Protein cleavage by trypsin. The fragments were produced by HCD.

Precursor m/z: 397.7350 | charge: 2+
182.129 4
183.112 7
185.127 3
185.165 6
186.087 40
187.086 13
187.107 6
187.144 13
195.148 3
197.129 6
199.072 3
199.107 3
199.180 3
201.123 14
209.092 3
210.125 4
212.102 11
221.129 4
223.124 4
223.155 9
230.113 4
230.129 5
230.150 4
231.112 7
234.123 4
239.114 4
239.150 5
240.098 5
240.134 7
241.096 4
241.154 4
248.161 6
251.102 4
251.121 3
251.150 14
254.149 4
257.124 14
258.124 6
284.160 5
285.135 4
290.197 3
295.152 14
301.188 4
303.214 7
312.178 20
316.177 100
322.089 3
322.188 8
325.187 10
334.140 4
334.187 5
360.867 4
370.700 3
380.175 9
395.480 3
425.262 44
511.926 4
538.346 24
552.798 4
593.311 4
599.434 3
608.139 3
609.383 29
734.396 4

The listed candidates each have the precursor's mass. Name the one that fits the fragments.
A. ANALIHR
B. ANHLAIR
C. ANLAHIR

A - ANALIHR.

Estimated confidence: 0.85
Peak annotations: b2 (186.087), b3-H2O (239.114), b3-NH3 (240.098), b3 (257.124), y2-NH3 (295.152), y2 (312.178), y3 (425.262), y4 (538.346), y5 (609.383)